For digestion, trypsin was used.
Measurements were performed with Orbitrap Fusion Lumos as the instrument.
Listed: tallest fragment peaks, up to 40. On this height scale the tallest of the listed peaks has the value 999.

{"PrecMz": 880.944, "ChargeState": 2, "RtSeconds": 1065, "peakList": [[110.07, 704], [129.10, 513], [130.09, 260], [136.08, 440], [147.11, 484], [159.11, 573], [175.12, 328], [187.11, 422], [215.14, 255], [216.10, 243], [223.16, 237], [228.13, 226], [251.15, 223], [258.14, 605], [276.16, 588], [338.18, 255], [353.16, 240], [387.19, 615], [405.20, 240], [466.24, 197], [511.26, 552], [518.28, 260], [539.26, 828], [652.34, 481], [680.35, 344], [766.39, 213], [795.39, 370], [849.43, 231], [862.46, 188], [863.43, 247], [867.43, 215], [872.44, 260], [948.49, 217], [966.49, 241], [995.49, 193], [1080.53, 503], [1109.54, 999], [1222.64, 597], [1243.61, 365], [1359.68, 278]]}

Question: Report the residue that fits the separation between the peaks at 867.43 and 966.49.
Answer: The separation is 99.06, consistent with valine (V) at residue mass 99.07.

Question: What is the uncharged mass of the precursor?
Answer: 1759.873 Da, i.e. (m/z − 1.00728) × 2.

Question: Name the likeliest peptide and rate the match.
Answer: SVSQHINTVNYLEEK 99%

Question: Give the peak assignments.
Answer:
ion	m/z
Imm-H	110.07
y1-H2O	129.10
y1-NH3	130.09
Imm-Y	136.08
y1	147.11
a2	159.11
b2	187.11
int(SQ)	216.10
int(HI-CO)	223.16
int(IN)	228.13
int(HI)	251.15
y2-H2O	258.14
y2	276.16
int(SQH)	353.16
y3-H2O	387.19
y3	405.20
a5	511.26
y4	518.28
b5	539.26
b6	652.34
y11++	680.35
b7	766.39
y6	795.39
b8-H2O	849.43
b8	867.43
precursor-NH3++	872.44
b9-H2O	948.49
b9	966.49
y8	995.49
b10	1080.53
y9	1109.54
y10	1222.64
b11	1243.61
y11	1359.68

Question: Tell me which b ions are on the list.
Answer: b2, b5, b6, b7, b8, b9, b10 and b11.